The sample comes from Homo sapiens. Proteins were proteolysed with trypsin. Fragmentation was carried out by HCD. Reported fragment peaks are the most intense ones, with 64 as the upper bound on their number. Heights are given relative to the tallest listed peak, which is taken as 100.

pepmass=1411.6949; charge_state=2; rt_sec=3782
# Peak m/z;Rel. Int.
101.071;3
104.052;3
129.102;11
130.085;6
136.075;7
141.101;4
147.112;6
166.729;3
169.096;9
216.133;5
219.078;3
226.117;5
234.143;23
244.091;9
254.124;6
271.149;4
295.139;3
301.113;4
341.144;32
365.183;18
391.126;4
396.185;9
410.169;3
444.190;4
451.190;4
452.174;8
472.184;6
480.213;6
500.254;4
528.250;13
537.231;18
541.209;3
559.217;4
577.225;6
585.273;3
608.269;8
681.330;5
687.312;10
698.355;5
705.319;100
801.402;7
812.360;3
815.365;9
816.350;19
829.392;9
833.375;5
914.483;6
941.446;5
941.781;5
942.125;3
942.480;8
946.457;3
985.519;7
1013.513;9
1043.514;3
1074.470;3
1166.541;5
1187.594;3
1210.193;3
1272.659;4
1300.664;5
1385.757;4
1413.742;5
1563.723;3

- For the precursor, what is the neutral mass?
  Using (m/z − 1.00728) × 2, the mass is 2821.375 Da.

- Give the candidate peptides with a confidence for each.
  NRQEGLMIASSLLNEGYLQPAGDMSK, 0.99

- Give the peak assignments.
  147.112 = y1; 234.143 = y2; 365.183 = y3; 480.213 = y4; 537.231 = y5; 608.269 = y6; 705.319 = y7; 833.375 = y8; 946.457 = y9; 1166.541 = y11; 271.149 = b2; 528.250 = b4; 585.273 = b5; 698.355 = b6; 829.392 = b7; 942.480 = b8; 1013.513 = b9; 1300.664 = b12; 1413.742 = b13; 129.102 = y1-H2O; 130.085 = y1-NH3; 216.133 = y2-H2O; 687.312 = y7-H2O; 815.365 = y8-H2O; 816.350 = y8-NH3; 254.124 = b2-NH3; 681.330 = b6-NH3; 812.360 = b7-NH3; 500.254 = a4; 801.402 = a7; 914.483 = a8; 985.519 = a9; 1272.659 = a12; 1385.757 = a13; 141.101 = internal PA-CO; 169.096 = internal PA; 219.078 = internal MS; 226.117 = internal QP; 244.091 = internal NE; 301.113 = internal NEG; 341.144 = internal PAGD; 391.126 = internal GDMS; 472.184 = internal PAGDM; 559.217 = internal PAGDMS; 101.071 = immonium Q; 104.052 = immonium M; 136.075 = immonium Y

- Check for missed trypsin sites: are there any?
  Yes; the enzyme missed 1, after R2.

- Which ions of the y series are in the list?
  y1, y2, y3, y4, y5, y6, y7, y8, y9 and y11.